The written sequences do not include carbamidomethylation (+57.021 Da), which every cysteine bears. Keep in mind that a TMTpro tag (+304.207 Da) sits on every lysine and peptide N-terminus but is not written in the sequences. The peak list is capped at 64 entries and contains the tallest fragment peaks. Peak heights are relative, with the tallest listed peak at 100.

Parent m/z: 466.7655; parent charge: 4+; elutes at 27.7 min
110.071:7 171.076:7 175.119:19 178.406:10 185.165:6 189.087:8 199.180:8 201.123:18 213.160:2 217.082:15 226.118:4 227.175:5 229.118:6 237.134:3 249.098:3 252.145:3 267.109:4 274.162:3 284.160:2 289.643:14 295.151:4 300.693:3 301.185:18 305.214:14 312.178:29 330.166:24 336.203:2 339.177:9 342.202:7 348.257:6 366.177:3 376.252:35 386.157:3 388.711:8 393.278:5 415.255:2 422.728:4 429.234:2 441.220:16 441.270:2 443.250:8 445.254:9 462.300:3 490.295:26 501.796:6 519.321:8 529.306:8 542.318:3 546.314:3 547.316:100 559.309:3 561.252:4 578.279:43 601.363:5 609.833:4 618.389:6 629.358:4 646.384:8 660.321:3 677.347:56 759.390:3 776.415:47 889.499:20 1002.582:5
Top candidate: ANGVTDLLVVHEHR
Confidence: confident
PTMs: only the fixed ones | Mass error: +2.2 ppm | Matched intensity: 90% | Species: Homo sapiens | Stretches of unproven order: none
Assignments:
| m/z | ion |
|---|---|
| 110.071 | Imm-H |
| 175.119 | y1 |
| 185.165 | internal LV-CO |
| 189.087 | internal TD-CO |
| 199.180 | internal LL-CO |
| 201.123 | internal VT |
| 213.160 | internal LV |
| 217.082 | internal TD |
| 227.175 | internal LL |
| 229.118 | internal DL |
| 237.134 | internal VH |
| 249.098 | internal HE-H2O |
| 267.109 | internal HE |
| 289.643 | y4++ |
| 295.151 | y2-NH3 |
| 305.214 | cleaved tag |
| 312.178 | y2 |
| 330.166 | internal TDL |
| 336.203 | internal VVH |
| 339.177 | y5++ |
| 342.202 | internal DLL |
| 348.257 | a1 |
| 366.177 | internal VHE |
| 376.252 | b1 |
| 388.711 | y6++ |
| 429.234 | internal VTDL |
| 441.220 | y3 |
| 441.270 | internal DLLV |
| 443.250 | internal TDLL |
| 445.254 | y7++ |
| 462.300 | a2 |
| 490.295 | b2 |
| 501.796 | y8++ |
| 519.321 | a3 |
| 529.306 | b3-H2O |
| 547.316 | b3 |
| 559.309 | y9++ |
| 561.252 | y4-NH3 |
| 578.279 | y4 |
| 609.833 | y10++ |
| 618.389 | a4 |
| 629.358 | b4-NH3 |
| 646.384 | b4 |
| 660.321 | y5-NH3 |
| 677.347 | y5 |
| 759.390 | y6-NH3 |
| 776.415 | y6 |
| 889.499 | y7 |
| 1002.582 | y8 |

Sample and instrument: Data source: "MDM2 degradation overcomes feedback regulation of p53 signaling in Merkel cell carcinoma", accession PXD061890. The sample under study is from Homo sapiens. The proteins had been digested by trypsin. Acquisition: HCD on Orbitrap Fusion Lumos.